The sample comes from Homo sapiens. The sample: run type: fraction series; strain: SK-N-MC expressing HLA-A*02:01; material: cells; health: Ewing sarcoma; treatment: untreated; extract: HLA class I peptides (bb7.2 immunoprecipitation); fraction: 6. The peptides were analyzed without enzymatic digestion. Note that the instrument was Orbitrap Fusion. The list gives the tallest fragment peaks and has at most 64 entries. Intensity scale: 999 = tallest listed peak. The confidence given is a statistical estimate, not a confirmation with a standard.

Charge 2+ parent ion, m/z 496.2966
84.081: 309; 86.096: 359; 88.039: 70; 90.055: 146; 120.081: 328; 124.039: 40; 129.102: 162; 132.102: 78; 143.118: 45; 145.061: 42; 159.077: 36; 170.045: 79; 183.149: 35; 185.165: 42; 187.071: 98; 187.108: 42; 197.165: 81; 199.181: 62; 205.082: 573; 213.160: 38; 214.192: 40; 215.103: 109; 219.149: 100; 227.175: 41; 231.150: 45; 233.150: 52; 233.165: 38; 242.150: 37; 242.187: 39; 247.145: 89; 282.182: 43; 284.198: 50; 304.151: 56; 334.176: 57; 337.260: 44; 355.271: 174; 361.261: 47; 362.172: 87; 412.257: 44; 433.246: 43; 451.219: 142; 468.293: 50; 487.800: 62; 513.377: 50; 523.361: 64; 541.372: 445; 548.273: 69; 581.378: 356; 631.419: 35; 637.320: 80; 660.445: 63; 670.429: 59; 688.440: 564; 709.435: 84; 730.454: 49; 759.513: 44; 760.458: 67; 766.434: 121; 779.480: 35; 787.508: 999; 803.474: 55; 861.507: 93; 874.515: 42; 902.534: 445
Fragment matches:
84.081 immonium K-NH3
86.096 immonium L/I
88.039 immonium D
90.055 y1
120.081 immonium F
187.071 y2-H2O
187.108 internal SV
199.181 internal II-CO
205.082 y2
214.192 a2
215.103 internal VD
219.149 internal VF-CO
227.175 internal II
242.187 b2
247.145 internal VF
304.151 y3
334.176 internal SVF
337.260 b3-H2O
355.271 b3
362.172 internal FVD
433.246 internal SVFV
451.219 y4
513.377 a5
523.361 b5-H2O
541.372 b5
637.320 y6
660.445 a6
670.429 b6-H2O
688.440 b6
759.513 a7
787.508 b7
902.534 b8
Best candidate: KIISVFVDA - 0.99
PTMs: none
Monoisotopic mass: 990.5750 Da
Precursor mass error: +3.7 ppm
Bonds covered: 6 of 8
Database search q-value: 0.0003
Protein's organism: Homo sapiens
Measured neutral mass: 990.579 Da
Residues the ladder does not order: K1-I2, S4-V5
Likely co-fragmented peptide: GLLQPPVRI (2+, m/z 496.82): y1 132.102, b3 284.198, b4 412.257, y5 581.378, y6 709.435